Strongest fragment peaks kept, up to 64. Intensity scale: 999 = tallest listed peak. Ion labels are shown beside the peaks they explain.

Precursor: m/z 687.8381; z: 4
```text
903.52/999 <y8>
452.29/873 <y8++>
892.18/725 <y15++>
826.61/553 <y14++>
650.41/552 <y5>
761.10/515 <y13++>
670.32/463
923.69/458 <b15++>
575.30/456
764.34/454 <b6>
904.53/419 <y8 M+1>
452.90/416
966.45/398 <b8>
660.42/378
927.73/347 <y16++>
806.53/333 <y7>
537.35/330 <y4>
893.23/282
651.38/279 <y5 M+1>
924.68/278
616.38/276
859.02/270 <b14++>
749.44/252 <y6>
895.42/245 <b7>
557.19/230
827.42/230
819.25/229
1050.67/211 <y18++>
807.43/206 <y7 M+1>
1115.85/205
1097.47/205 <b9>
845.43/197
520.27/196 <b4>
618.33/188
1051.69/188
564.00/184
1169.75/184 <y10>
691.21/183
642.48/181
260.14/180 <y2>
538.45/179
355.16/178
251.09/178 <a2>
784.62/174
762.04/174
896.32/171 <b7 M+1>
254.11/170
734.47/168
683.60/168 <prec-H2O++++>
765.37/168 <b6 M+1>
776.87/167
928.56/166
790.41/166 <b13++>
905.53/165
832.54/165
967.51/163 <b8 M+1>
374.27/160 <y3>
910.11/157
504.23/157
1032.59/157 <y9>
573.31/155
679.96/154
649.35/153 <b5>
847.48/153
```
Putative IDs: {"YDKIEDMAMMTHLHEPGVLYNLK": "99%"}
Molecular formula: C122H190N30O36S3
Calculated monoisotopic mass: 2747.3121 Da
Intensity explained: 60%
Bonds covered: 16 of 22
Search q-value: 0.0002
Protein: Myosin-8 (MYH8, P13535)
Position in protein: 87-109
Protein's organism: Homo sapiens
Stretches of unproven order: Y1-I4, T11-L13, L22-K23

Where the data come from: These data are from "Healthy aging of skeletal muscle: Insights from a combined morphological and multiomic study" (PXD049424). Sample organism: Homo sapiens. Experimental condition: material: skeletal muscle biopsy; clinical group: healthy (no neuromuscular disorder); extract: whole tissue protein lysate, tryptic digest. Enzyme: trypsin. Fragmentation was carried out by HCD, with Orbitrap Fusion Lumos as the instrument. Fragments were measured at unit resolution, so match them within 0.5 m/z.